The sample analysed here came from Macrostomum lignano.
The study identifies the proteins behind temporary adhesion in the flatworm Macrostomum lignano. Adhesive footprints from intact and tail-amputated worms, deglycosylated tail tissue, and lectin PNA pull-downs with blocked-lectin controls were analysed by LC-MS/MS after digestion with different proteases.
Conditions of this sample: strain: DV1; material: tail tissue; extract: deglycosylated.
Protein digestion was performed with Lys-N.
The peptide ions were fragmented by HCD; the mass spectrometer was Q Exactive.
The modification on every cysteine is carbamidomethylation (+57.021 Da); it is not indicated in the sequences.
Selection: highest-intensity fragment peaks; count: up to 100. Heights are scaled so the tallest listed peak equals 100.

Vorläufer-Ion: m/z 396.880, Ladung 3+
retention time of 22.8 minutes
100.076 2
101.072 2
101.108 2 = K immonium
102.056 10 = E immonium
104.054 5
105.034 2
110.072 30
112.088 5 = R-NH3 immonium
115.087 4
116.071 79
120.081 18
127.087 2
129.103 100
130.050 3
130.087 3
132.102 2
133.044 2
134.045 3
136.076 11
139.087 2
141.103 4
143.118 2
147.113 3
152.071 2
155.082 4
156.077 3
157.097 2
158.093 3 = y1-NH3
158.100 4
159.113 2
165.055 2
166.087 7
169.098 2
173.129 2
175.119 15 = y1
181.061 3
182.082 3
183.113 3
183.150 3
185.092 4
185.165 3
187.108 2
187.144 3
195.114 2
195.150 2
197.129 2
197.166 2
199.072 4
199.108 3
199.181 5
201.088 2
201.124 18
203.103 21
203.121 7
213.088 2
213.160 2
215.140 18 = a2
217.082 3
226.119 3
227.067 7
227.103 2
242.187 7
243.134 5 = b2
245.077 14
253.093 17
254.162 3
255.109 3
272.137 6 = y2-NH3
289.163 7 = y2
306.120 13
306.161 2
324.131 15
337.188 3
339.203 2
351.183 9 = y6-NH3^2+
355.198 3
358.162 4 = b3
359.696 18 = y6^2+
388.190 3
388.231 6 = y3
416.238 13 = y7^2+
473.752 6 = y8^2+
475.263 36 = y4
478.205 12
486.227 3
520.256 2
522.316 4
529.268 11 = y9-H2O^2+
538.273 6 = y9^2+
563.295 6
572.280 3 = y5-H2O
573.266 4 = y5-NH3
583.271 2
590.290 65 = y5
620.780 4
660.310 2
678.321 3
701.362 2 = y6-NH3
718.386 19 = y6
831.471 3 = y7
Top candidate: IEDLKDSVNR
Probability correct: 0.99
Alternatives: -
Modifications: none | Chemical formula: C49H85N15O19 | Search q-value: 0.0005 | Termini: one end was not made by the enzyme